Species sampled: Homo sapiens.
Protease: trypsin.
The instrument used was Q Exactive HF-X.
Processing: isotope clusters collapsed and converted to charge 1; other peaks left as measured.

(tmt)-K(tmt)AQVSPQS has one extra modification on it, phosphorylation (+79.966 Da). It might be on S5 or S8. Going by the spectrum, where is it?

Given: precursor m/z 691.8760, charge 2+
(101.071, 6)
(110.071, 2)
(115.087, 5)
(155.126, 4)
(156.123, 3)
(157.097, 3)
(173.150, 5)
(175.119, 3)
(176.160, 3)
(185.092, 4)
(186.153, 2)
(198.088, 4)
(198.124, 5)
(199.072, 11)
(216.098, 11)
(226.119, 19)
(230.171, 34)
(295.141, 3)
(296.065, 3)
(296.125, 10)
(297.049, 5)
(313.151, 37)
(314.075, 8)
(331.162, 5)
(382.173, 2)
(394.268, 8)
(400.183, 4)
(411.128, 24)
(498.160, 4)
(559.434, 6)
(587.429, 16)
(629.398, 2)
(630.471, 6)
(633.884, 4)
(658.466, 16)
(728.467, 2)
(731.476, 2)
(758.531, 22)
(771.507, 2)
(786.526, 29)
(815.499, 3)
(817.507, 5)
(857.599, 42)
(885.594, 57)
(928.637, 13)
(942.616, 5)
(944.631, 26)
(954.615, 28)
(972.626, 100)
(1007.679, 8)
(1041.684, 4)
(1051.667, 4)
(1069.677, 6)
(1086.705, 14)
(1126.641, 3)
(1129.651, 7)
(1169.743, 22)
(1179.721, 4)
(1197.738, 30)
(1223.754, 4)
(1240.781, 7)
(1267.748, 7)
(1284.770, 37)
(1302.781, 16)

So it is S8: (tmt)-K(tmt)AQVSPQS(ph). Putting the modification on S8 matches y3 at 411.128, b5 at 972.626 and b7 at 1197.738; putting it on S5 does not.

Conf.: 99%
Peak labels: 972.626 -> b5; 885.594 -> b4; 857.599 -> a4; 313.151 -> y3-H3PO4; 230.171 -> cleaved tag; 1197.738 -> b7; 786.526 -> b3; 954.615 -> b5-H2O; 944.631 -> a5; 411.128 -> y3; 758.531 -> a3; 1169.743 -> a7; 226.119 -> int PQ; 587.429 -> b1; 658.466 -> b2; 216.098 -> y2-H3PO4; 314.075 -> y2; 1069.677 -> b6; 559.434 -> a1; 101.071 -> Imm-Q; 630.471 -> a2; 297.049 -> y2-NH3; 198.124 -> int PQ-CO; 400.183 -> y4-H3PO4; 1051.667 -> b6-H2O; 1179.721 -> b7-H2O; 498.160 -> y4; 185.092 -> int SP; 1041.684 -> a6; 296.065 -> y2-H2O; 157.097 -> int SP-CO